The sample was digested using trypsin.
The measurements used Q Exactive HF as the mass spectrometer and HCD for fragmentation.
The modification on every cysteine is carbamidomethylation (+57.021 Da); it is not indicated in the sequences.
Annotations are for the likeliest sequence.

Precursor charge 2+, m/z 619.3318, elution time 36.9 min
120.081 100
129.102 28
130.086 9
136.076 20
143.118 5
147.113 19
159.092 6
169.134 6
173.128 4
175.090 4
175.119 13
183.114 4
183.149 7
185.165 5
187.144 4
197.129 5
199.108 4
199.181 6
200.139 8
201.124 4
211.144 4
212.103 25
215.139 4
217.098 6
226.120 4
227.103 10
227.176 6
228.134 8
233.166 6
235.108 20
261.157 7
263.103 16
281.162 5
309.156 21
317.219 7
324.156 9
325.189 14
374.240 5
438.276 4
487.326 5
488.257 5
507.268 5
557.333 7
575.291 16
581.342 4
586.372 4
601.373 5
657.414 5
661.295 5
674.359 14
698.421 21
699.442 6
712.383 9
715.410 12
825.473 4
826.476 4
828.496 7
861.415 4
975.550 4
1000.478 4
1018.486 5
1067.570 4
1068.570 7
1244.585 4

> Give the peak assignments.
y(1)+ +K = 147.113; y(3)+ +GI = 317.219; y(5)+ +AV = 487.326; y(6)+ +N = 601.373; y(7)+ +N = 715.410; y(8)+ +L = 828.496; b(2)+ +FD = 263.103; y(1)-H2O+ = 129.102; y(1)-NH3+ = 130.086; a(2)+ = 235.108; internal AVG = 228.134; immonium F = 120.081

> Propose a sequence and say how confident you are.
FDFLNNAVGIK
Confidence in the match: 99%
Competing matches: none

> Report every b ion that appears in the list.
b2.